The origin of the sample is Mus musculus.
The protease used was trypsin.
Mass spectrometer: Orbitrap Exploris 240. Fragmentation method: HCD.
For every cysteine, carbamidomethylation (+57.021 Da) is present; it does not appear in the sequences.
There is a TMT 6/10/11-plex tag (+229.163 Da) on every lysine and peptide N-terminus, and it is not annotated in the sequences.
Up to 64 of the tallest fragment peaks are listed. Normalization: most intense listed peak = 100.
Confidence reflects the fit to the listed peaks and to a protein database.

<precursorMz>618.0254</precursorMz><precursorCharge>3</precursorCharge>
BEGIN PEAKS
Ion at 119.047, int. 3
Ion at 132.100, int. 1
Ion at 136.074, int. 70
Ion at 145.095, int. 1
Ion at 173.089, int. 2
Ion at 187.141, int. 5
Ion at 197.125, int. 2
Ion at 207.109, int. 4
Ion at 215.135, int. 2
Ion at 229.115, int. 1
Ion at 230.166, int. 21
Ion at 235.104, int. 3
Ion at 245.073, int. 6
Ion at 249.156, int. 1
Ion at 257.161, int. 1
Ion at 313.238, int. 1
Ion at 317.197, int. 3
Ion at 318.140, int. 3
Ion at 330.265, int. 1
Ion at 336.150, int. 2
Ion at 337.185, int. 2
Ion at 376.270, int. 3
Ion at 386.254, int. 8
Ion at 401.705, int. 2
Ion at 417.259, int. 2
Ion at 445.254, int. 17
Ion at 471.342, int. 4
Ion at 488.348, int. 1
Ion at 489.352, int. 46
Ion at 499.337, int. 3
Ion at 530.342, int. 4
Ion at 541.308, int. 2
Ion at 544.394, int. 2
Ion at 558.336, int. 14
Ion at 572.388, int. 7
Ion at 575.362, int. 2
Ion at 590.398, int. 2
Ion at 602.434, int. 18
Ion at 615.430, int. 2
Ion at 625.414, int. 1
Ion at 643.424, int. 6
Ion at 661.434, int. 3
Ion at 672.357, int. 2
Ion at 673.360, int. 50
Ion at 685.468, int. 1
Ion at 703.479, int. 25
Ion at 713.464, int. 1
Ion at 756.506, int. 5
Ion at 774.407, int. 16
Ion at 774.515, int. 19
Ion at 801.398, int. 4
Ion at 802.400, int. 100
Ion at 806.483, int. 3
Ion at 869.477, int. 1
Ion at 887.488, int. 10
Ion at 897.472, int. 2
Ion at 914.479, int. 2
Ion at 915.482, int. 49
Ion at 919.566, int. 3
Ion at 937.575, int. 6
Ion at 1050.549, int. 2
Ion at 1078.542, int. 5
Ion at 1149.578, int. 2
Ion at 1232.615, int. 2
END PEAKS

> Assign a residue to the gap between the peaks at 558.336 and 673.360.
The gap is 115.024, which matches aspartate (D), residue mass 115.027.

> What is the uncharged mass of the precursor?
It is 1851.054 Da, since (m/z − 1.00728) × 3 gives that value.

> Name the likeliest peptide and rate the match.
SQIDELYATIKI (99%)

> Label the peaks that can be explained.
132.100: y1
489.352: y2
602.434: y3
703.479: y4
774.515: y5
937.575: y6
317.197: b1
445.254: b2
558.336: b3
673.360: b4
802.400: b5
915.482: b6
1078.542: b7
1149.578: b8
471.342: y2-H2O
685.468: y4-H2O
756.506: y5-H2O
919.566: y6-H2O
541.308: b3-NH3
897.472: b6-H2O
1232.615: b9-H2O
417.259: a2
530.342: a3
774.407: a5
887.488: a6
1050.549: a7
145.095: int AT-CO
173.089: int AT
187.141: int TI-CO
197.125: int TI-H2O
207.109: int YA-CO
215.135: int TI
229.115: int ID
235.104: int YA
245.073: int DE
318.140: int YAT-H2O
336.150: int YAT
572.388: int TIK
643.424: int ATIK
136.074: imm. Y
230.166: cleaved tag

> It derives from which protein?
Long-chain-fatty-acid--CoA ligase 1 (Acsl1, P41216), residues 688 to 699.

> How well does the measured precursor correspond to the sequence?
Compared with the calculated m/z (618.0326), the error amounts to -11.6 ppm.